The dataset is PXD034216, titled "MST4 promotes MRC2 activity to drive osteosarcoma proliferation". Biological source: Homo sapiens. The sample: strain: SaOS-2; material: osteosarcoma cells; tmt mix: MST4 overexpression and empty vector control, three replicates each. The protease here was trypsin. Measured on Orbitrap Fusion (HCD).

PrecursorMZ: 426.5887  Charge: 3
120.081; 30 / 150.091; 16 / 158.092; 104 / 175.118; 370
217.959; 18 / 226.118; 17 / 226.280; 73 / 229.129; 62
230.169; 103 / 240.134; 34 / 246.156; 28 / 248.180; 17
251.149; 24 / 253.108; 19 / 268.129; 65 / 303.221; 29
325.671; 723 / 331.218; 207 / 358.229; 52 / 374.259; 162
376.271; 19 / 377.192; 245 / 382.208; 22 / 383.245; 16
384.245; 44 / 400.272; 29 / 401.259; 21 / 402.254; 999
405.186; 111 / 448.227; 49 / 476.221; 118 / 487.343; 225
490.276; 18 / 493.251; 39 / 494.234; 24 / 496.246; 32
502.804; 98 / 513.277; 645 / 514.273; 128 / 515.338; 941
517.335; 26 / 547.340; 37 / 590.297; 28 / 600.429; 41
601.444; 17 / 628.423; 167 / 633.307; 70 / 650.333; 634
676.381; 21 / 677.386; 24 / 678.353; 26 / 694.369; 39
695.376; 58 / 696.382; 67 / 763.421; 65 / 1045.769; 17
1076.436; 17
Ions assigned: 175.118 [y1] | 246.156 [y2] | 513.277 [y5] | 650.333 [y6] | 325.671 [y6²⁺] | 763.421 [y7] | 331.218 [b1] | 402.254 [b2] | 515.338 [b3] | 628.423 [b4] | 383.245 [b5²⁺] | 158.092 [y1-NH3] | 229.129 [y2-NH3] | 496.246 [y5-NH3] | 633.307 [y6-NH3] | 384.245 [b2-H2O] | 303.221 [a1] | 374.259 [a2] | 487.343 [a3] | 600.429 [a4] | 251.149 [int IH] | 268.129 [int D[Dehydrated]GL] | 405.186 [int IHD[Dehydrated]G] | 230.169 [cleaved tag]
Top hit: [TMT6plex]-TALIHD[Dehydrated]GLAR
Confidence: very likely, 85%
Chemical formula: C54[13C]4H97N16[15N]O15; Precursor mass error: -0.9 ppm; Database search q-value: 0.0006; Source protein: Small ribosomal subunit protein eS12 (RPS12, P25398); Stretches of unproven order: D6-L8